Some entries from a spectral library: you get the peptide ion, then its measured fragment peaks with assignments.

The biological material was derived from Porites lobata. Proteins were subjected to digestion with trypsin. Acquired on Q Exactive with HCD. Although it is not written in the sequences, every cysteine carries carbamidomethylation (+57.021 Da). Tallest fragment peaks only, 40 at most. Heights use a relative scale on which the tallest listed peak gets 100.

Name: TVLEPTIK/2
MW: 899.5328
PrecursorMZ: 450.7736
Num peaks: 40
70.0659 4 imm(P)
72.0815 9 imm(V)
74.0607 6 a1
84.0450 2 imm(E-18)
84.0813 2 imm(K-17)
86.0970 18 imm(L/I)
97.3938 2
101.0714 10
104.0533 3
120.0810 4
128.1071 4
129.1023 6 y1-18
130.0864 2 y1-17
136.0758 2
147.1128 5 y1
173.0921 1
173.1284 100 a2
175.1192 2
181.0970 3 internal PT-18
183.1129 2 b2-18
185.1649 3
199.1074 3 internal PT
201.1233 22 b2
215.1392 3 internal TI
225.0249 4
243.1338 4 internal LE
251.0679 3
260.1969 4 y2
294.1812 4
314.1165 2
402.2712 1
423.2248 2
433.1994 1
440.2870 3 y4-18
458.2971 22 y4
536.3086 2
569.3300 3 y5-18
572.3766 2
587.3419 3 y5
700.4236 21 y6
Reliability: 99%

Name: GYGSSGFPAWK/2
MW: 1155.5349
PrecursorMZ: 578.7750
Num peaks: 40
84.0813 2 imm(K-17)
86.0970 13
97.3945 2
117.0661 2 internal GS-28
120.0809 8 imm(F)
129.1023 4 y1-18
130.0863 3 y1-17
134.0812 3
136.0757 44 imm(Y)
145.0607 4 internal GS
147.1128 10 y1
159.0915 7 imm(W)
169.0973 3 internal PA
193.0971 100 a2
201.1230 2
214.0824 3
221.0919 28 b2
235.1071 2
249.1596 11
277.1540 2
278.1133 8 b3
320.1236 2
333.1917 14 y2
355.1760 5 internal PAW
373.1870 3 internal GFPA
378.1659 2
387.7000 3 y7-18(2+)
404.2290 2 y3
459.7274 3 y9-18(2+)
501.2817 33 y4
560.7634 2
569.7700 3 parent-18(2+)
607.2957 3
648.3503 3 y5
705.3721 9 y6
792.4025 11 y7
879.4361 5 y8
882.4207 11
918.4445 3 y9-18
936.4565 19 y9
Reliability: 99%